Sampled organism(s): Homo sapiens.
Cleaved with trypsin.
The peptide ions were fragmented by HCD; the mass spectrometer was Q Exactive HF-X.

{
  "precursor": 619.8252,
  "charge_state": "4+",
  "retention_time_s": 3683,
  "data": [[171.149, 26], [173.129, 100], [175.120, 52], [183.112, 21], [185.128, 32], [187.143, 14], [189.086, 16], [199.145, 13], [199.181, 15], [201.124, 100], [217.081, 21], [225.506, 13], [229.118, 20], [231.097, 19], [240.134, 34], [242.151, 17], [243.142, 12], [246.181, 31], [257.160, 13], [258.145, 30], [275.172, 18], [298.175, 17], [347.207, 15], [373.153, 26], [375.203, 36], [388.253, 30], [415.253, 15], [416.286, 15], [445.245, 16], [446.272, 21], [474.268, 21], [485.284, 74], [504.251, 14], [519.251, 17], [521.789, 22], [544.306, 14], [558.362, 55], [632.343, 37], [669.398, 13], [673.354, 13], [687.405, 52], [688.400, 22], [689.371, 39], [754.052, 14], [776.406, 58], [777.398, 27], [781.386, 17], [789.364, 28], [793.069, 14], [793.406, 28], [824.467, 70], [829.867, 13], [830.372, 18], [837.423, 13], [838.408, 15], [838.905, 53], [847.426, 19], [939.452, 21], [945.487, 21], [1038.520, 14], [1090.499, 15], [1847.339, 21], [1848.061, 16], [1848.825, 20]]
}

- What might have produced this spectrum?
  VTEEKPYDKITQEDIEGILQK (confidence 99%)

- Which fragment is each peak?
  173.129,a2
183.112,b2-H2O
201.124,b2
257.160,y2-H2O
258.145,y2-NH3
275.172,y2
388.253,y3
558.362,y5
669.398,y6-H2O
673.354,y17(3+)
687.405,y6
777.398,b20(3+)
781.386,b13(2+)
793.069,y20(3+)
793.406,y20(3+) iso1
838.905,b14(2+)
847.426,b7
945.487,y16(2+)